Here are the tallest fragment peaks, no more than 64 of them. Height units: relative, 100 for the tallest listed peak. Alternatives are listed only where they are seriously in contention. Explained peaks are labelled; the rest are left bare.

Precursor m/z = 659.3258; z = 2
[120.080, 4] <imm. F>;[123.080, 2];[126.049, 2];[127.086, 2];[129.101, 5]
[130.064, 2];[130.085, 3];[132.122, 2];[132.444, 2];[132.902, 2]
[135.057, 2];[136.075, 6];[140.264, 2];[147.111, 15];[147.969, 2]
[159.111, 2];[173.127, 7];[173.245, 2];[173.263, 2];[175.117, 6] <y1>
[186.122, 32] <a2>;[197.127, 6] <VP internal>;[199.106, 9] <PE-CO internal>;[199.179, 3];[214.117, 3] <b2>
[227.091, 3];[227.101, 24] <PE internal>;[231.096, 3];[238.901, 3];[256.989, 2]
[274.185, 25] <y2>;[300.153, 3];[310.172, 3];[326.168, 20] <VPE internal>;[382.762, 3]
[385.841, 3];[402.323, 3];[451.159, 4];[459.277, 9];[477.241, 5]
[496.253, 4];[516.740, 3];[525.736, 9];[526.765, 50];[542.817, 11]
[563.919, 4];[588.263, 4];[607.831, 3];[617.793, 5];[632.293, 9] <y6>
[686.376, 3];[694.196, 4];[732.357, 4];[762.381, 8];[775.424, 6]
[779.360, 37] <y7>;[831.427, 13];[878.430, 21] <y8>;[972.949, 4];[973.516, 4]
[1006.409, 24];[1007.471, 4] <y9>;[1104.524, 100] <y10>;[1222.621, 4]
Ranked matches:
  NVPEVFGEGDVR - very high, 99%
Chemical formula: C57H88N16O20
Measured neutral mass: 1316.637 Da

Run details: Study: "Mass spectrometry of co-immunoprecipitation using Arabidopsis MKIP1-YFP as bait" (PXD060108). Sample species: Arabidopsis thaliana. Experimental condition: strain: Col-0; extract: anti-YFP co-immunoprecipitate. Protease used: trypsin. The peptides were measured on Q Exactive. Note that fragments of known charge are reported as if singly charged.